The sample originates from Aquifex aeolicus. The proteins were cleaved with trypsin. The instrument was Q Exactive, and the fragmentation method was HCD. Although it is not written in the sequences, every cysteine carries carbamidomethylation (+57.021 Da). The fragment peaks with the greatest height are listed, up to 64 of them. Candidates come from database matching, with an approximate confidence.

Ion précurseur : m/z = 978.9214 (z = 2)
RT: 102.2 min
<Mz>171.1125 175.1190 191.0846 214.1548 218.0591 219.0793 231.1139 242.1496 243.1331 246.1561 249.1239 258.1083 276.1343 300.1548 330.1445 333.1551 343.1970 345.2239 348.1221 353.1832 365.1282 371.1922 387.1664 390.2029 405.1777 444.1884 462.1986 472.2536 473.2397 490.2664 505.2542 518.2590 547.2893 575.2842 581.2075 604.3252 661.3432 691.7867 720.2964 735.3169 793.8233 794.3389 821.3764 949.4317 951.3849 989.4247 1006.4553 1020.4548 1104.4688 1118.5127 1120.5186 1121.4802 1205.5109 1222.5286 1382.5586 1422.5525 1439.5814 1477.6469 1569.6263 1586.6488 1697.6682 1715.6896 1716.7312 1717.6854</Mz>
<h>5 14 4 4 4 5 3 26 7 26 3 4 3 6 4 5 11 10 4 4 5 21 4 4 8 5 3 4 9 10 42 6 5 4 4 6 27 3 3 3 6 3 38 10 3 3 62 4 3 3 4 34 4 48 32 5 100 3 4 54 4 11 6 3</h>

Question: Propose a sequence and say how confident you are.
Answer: AGIEFGCTDGQCGVCVAR
Estimated probability: 0.99

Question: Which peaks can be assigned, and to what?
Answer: y1 = 175.12; y2 = 246.16; y3 = 345.22; y4 = 505.25; y5 = 604.33; y6 = 661.34; y7 = 821.38; y8 = 949.43; y9 = 1006.46; y10 = 1121.48; y11 = 1222.53; y12 = 1382.56; y12^2+ = 691.79; y13 = 1439.58; y13^2+ = 720.30; y14 = 1586.65; y14^2+ = 793.82; y15 = 1715.69; b3 = 242.15; b4 = 371.19; b5 = 518.26; b6 = 575.28; b7 = 735.32; b9 = 951.38; y9-NH3 = 989.42; y11-NH3 = 1205.51; y13-NH3 = 1422.55; y14-NH3 = 1569.63; y15-H2O = 1697.67; b4-H2O = 353.18; a3 = 214.15; a4 = 343.20; a5 = 490.27; a6 = 547.29; int(GI) = 171.11; int(GC) = 218.06; int(IE) = 243.13; int(GIE) = 300.15; int(FGC) = 365.13; int(IEF) = 390.20

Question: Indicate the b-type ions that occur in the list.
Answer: b3, b4, b5, b6, b7 and b9.